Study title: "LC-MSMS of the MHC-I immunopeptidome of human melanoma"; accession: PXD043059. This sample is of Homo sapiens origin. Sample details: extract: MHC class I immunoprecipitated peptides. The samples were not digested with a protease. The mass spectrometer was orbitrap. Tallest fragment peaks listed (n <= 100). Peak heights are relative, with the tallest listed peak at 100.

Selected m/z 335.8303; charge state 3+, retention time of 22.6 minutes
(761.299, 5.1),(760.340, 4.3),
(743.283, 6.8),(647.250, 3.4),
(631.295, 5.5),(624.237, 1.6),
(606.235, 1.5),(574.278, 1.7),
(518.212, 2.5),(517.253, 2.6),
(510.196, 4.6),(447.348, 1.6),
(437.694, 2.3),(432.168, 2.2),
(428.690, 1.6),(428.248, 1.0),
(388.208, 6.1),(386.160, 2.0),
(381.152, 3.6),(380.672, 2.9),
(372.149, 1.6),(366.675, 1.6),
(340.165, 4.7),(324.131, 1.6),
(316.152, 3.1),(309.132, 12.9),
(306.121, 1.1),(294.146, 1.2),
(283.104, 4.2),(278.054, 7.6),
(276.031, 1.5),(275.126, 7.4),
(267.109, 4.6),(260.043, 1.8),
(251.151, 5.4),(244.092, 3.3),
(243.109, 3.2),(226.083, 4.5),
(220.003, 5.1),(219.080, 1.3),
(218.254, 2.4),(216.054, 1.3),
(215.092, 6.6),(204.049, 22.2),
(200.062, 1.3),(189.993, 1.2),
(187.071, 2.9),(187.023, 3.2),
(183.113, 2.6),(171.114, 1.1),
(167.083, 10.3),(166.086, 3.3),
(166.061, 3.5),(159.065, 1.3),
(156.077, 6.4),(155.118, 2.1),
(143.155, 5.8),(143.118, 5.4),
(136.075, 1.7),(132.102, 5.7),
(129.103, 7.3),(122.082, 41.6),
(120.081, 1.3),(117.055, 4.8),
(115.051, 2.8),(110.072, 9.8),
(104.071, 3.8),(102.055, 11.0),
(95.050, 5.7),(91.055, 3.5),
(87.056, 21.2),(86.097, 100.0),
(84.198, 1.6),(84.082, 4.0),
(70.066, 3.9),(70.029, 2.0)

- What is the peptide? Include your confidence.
  IHHEGGENI
Match confidence: confident, 99%

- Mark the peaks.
  y_1 +I 132.102
b_2 +IH 251.151
b_3 +H 388.208
b_4 +E 517.253
b_5 +G 574.278
b_6 +G 631.295
b_6²⁺ 316.152
b_7 +E 760.340
b_7²⁺ 380.672
b_8²⁺ +N 437.694
b_8-H2O²⁺ 428.690
internal EGG-H2O 226.083
internal EGG 244.092
internal HEG-H2O 306.121
internal HEG 324.131
internal HEGG 381.152
immonium L/I 86.097
immonium N 87.056
immonium E 102.055
immonium H 110.072

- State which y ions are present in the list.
  y1.

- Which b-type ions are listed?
  b2, b3, b4, b5, b6, b7 and b8.